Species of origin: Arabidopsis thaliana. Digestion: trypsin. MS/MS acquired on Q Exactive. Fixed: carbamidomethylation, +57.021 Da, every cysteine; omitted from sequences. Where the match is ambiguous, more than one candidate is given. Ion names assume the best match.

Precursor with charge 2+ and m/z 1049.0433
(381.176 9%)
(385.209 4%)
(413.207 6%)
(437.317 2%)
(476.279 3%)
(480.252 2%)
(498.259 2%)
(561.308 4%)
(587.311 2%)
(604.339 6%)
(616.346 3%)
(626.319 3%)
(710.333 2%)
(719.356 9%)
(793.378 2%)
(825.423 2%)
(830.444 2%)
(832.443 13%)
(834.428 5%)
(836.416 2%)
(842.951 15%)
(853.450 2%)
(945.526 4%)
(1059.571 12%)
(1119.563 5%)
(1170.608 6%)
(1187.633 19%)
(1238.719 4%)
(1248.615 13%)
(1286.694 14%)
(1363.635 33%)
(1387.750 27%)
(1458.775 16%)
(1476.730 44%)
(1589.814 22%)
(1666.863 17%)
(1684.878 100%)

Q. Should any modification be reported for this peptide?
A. Yes, as follows: acetylation on the N-terminus.

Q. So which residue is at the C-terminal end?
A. Lysine, written K.

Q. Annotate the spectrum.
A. 476.279: y4+; 604.339: y5+; 719.356: y6+; 832.443: y7+; 945.526: y8+; 1059.571: y9+; 1187.633: y10+; 1286.694: y11+; 1387.750: y12+; 1458.775: y13+; 1684.878: y15+; 842.951: y15++; 413.207: b4+; 710.333: b7+; 587.311: y5-NH3+; 1170.608: y10-NH3+; 1666.863: y15-H2O+; 834.428: y15-NH3++; 793.378: b8-H2O+; 1248.615: b12-NH3+; 1476.730: b14-NH3+; 385.209: a4+; 498.259: int(PEATV); 626.319: int(PEATVQ)

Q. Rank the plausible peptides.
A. [Acetyl]-AADLPEATVQNILDQESLK (firm)